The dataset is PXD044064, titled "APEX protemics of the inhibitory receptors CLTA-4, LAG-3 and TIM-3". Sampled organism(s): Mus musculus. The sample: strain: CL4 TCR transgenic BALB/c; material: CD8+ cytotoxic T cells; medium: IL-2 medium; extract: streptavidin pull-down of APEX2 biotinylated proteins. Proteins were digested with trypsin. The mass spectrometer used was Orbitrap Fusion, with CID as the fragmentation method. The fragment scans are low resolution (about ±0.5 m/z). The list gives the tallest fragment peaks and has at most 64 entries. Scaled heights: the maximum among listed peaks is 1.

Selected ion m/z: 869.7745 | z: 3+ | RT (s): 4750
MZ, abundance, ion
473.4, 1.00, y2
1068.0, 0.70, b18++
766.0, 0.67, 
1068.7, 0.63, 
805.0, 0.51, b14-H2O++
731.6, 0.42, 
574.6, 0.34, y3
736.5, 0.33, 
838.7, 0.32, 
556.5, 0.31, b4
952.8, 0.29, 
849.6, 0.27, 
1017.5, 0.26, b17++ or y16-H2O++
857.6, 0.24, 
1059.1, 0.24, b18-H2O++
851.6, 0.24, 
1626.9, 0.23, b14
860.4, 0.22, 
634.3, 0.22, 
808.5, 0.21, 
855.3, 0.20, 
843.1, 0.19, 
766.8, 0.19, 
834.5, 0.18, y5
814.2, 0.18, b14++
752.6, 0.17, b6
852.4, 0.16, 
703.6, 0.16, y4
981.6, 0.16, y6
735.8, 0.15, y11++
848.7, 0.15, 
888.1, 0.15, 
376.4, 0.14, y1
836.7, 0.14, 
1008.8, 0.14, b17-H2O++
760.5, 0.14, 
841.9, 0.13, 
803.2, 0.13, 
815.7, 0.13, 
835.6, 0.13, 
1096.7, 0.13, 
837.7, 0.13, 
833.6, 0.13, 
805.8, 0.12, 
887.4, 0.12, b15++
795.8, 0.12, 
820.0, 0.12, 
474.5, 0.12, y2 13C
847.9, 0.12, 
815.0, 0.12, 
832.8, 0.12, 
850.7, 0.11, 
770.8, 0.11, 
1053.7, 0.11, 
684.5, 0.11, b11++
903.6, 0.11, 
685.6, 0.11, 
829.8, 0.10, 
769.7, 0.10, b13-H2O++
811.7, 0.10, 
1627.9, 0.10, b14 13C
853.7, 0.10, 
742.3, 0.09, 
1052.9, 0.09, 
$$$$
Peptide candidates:
#1 (tmt)-GTPAPVQEENDSTAFMETPK(tmt): firm
Mods: a TMT 6/10/11-plex tag on the N-terminus and a TMT 6/10/11-plex tag on K20 | Elemental formula: C107[13C]8H181N25[15N]2O39S | Intensity explained: 40% | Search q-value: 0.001 | From protein: Proliferation marker protein Ki-67 (Mki67, E9PVX6) | Taxon: Mus musculus | Precursor neutral mass: 2606.302 Da | Specificity: one end was not made by the enzyme